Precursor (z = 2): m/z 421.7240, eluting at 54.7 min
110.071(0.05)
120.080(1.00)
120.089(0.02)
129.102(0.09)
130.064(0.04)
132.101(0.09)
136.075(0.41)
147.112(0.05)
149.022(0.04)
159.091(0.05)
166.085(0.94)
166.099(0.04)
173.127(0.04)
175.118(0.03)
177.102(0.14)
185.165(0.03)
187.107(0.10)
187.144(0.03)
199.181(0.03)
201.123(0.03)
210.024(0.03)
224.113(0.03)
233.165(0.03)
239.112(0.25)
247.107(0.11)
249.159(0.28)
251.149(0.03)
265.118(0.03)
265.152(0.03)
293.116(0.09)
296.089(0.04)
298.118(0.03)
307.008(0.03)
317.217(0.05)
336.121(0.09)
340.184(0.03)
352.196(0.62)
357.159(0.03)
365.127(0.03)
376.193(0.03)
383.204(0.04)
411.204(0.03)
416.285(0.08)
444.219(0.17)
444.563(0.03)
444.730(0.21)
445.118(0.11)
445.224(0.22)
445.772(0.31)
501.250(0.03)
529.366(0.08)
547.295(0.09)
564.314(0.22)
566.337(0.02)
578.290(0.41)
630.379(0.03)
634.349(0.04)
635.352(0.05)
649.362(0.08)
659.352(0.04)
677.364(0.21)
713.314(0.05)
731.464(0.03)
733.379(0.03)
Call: THLPEVF
Confidence: 0.70
Precursor neutral mass: 841.433 Da
Ion assignments: 166.085 = y1, 265.152 = y2, 239.112 = b2, 352.196 = b3, 578.290 = b5, 677.364 = b6, 659.352 = b6-H2O, 649.362 = a6, 251.149 = internal-HL, 340.184 = internal-LPE, 110.071 = immonium H, 120.080 = immonium F

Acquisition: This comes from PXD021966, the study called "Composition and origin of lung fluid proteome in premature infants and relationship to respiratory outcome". Sample organism: Homo sapiens. The peptides come from proteins digested with trypsin. Fragmentation by HCD; spectra measured on Q Exactive.